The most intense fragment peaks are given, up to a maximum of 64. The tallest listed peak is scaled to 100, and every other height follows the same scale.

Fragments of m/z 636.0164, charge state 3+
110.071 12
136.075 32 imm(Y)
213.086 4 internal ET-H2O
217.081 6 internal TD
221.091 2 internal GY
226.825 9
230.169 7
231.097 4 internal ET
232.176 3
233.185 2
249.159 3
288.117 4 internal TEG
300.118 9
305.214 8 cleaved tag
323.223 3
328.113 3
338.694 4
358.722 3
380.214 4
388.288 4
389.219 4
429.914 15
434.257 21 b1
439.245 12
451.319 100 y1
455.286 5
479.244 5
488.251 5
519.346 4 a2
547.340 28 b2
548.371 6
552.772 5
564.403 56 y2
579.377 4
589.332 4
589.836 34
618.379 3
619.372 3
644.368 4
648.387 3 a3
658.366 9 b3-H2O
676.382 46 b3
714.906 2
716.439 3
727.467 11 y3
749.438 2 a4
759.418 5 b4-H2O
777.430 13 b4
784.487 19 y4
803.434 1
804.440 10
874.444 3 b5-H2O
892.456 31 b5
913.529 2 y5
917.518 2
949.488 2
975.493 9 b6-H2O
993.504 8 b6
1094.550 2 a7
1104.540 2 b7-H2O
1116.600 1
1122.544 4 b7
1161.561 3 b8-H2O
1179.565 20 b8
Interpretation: (+304.21)-EIETDTEGYLK(+304.21)
Match confidence: 99%
Competing matches: none in contention
Elemental formula: C72[13C]14H138N14[15N]4O29
Share of listed intensity explained: 70%
Bond coverage: 10 of 10
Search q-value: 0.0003
Observed mass: 1905.027 Da

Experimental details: The digestion used trypsin. Mass spectrometer: Orbitrap Fusion Lumos.